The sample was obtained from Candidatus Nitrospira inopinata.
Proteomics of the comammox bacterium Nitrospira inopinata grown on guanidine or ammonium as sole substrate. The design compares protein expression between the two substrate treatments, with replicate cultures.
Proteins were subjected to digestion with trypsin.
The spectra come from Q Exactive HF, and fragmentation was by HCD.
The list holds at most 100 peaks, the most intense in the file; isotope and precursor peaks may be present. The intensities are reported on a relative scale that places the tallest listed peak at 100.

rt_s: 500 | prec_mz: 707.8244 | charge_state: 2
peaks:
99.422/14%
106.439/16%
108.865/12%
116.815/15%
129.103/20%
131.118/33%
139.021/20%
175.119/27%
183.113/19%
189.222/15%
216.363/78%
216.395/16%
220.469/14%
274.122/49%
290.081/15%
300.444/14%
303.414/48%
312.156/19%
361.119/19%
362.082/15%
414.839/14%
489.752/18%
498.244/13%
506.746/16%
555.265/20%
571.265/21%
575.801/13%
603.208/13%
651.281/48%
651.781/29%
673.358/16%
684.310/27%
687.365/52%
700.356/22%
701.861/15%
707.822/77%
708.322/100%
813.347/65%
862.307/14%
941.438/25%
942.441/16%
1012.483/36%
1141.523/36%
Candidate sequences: {"LC[Carbamidomethyl]EAKEEGHADR": "99%"}
Modifications: carbamidomethylation on C2 | Precursor mass error: +2.5 ppm | Bonds covered: 9 of 11 | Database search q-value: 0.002 | Protein: Methylisocitrate lyase (prpB, A0A0S4KU05) | Protein positions: 296-307 | Protein's organism: Candidatus Nitrospira | Observed mass: 1413.634 Da | Order taken from the database: H9-D11
Assignments:
175.119,y1
498.244,y4
555.265,y5
684.310,y6
813.347,y7
941.438,y8
1012.483,y9
506.746,y9 2+
1141.523,y10
571.265,y10 2+
651.281,y11 2+
274.122,b2
707.822,precursor 2+
361.119,internal C[Carbamidomethyl]EA
651.781,y11 2+ iso1
708.322,precursor 2+ iso1
942.441,y8 iso1